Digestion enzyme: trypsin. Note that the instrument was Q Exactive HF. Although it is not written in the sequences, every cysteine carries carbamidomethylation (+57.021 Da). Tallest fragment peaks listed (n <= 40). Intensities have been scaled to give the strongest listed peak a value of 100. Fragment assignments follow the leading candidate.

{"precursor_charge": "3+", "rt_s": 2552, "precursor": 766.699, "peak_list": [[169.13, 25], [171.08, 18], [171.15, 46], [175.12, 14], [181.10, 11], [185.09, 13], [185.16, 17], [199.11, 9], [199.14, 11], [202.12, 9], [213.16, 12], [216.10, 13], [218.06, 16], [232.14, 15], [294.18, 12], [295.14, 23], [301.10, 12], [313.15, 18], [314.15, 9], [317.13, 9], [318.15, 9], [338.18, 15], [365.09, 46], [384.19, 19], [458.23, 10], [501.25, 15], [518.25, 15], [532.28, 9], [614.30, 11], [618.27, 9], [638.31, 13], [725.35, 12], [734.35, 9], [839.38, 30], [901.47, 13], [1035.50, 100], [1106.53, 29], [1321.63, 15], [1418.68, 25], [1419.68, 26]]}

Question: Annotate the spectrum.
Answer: {"a2+": 171.15, "y1+": 175.12, "internal-PS": 185.09, "b2+": 199.14, "internal-SQ": 216.10, "internal-CG": 218.06, "internal-PSQ-H2O": 295.14, "internal-PSQ": 313.15, "internal-GM(+15.99)L": 318.15, "y2+": 338.18, "internal-CGM(+15.99)": 365.09, "internal-PSQA": 384.19, "y3+": 501.25, "y8++": 518.25, "y4+": 638.31, "y5+": 725.35, "y6+": 839.38, "y8+": 1035.50, "y9+": 1106.53, "y11+": 1321.63, "y12+": 1418.68, "y12+ iso1": 1419.68}

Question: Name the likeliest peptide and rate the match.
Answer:
1. VVCGM(+15.99)LGFPSQAPVNSHYYR, 99%

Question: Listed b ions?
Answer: b2.

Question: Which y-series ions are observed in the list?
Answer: y1, y2, y3, y4, y5, y6, y8, y9, y11 and y12.